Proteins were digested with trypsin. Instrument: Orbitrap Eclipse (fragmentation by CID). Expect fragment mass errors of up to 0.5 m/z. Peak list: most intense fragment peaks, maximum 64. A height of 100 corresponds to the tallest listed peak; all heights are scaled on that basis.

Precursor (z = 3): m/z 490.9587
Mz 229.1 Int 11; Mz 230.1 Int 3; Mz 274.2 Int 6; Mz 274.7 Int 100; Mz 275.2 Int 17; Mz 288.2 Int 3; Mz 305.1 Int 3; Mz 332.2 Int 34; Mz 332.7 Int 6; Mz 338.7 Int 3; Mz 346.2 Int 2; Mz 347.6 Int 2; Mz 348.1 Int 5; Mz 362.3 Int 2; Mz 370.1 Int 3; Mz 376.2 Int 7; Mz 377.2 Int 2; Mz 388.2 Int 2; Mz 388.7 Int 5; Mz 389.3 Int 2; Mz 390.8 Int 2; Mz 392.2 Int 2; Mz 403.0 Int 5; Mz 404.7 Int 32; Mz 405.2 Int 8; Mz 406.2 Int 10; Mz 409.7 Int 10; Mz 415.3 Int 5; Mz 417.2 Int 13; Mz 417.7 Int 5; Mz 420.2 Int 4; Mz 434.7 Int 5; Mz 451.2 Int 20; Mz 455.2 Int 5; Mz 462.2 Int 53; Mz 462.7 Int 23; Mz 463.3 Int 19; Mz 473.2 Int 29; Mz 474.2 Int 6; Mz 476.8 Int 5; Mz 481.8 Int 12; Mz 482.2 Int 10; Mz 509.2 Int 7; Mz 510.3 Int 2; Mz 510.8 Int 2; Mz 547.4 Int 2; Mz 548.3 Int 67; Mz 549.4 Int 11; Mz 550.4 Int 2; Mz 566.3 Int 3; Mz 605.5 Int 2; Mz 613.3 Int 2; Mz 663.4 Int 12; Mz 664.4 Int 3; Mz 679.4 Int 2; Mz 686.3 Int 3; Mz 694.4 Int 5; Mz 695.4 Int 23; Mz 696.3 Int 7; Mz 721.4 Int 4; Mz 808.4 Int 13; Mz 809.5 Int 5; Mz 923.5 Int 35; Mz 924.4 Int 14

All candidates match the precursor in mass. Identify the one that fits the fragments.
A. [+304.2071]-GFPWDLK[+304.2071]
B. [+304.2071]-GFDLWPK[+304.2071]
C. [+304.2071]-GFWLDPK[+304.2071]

(C)

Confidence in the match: very strong, 99%
Marked peaks: y(2)(2+) 274.7; y(3)(2+) 332.2; b(1) 362.3; y(4)(2+) 388.7; b(4)(2+) 404.7; y(1) 451.2; b(5)(2+) 462.2; y(5)-NH3(2+) or y(5)-H2O(2+) 473.2; y(5)(2+) 481.8; b(2) 509.2; b(2) isotope 510.3; b(6)(2+) 510.8; y(2) 548.3; y(2) isotope 549.4; y(3) 663.4; y(3) isotope 664.4; b(3) 695.4; b(3) isotope 696.3; b(4) 808.4; b(4) isotope 809.5; b(5) 923.5; b(5) isotope 924.4